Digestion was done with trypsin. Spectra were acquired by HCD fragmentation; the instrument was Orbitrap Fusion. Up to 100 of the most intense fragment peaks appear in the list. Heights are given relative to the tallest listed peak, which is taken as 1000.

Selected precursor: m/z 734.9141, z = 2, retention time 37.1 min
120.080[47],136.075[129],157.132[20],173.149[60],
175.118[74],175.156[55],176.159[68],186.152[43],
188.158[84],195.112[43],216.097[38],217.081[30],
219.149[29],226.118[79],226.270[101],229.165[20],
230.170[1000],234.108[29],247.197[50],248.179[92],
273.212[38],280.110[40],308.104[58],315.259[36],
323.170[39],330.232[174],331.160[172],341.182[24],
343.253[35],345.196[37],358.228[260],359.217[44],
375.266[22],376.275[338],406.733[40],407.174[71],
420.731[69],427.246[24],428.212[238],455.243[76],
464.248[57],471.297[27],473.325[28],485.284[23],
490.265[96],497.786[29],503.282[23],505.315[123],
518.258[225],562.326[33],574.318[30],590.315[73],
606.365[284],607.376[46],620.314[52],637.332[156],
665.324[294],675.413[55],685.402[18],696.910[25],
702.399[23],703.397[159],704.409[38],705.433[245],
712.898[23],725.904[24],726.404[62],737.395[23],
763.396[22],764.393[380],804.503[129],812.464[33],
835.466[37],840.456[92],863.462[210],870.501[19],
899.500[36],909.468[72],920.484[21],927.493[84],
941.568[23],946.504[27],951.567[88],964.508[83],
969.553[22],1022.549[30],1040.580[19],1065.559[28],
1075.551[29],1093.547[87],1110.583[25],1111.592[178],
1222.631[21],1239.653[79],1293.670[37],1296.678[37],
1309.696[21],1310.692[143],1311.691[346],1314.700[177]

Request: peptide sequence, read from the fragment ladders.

The precursor m/z of 734.9141 at charge 2+ translates to a neutral mass of 1467.814 Da.

Series: y; read from: C-terminus; start: water plus a proton (19.018):
y1 376.275: +357.257 = K(+229.16)
y2 505.315: +129.040 = E
y3 606.365: +101.050 = T
y4 705.433: +99.068 = V
y5 804.503: +99.070 = V
y6 951.567: +147.064 = F
y7 1111.592: +160.025 = C(+57.02)
Interval from the last y ion to the full peptide (MH+): 357.23 = Q with the terminal +229.16

b ions: N-terminus first, starting mass one proton (1.007):
b1 358.228: +357.221 = Q with the terminal +229.16
b2 518.258: +160.030 = C(+57.02)
b3 665.324: +147.066 = F
b4 764.393: +99.069 = V
b5 863.462: +99.069 = V
b6 964.508: +101.046 = T
b7 1093.547: +129.039 = E
From the final b ion to the whole peptide (MH+ minus water): 357.26 = K(+229.16)

matched_peptide = (tmt)-QC(cam)FVVTEK(tmt); calculated_mass = 1467.816 Da.

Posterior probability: 0.99
Explained peaks:
- 376.275: y_1
- 505.315: y_2
- 606.365: y_3
- 705.433: y_4
- 804.503: y_5
- 951.567: y_6
- 1111.592: y_7
- 358.228: b_1
- 518.258: b_2
- 665.324: b_3
- 764.393: b_4
- 863.462: b_5
- 964.508: b_6
- 1093.547: b_7
- 946.504: b_6-H2O
- 1075.551: b_7-H2O
- 330.232: a_1
- 490.265: a_2
- 637.332: a_3
- 835.466: a_5
- 1065.559: a_7
- 725.904: parent-H2O++
- 726.404: parent-NH3++
- 407.174: internal C(cam)FV
- 120.080: immonium F
- 230.170: tag ion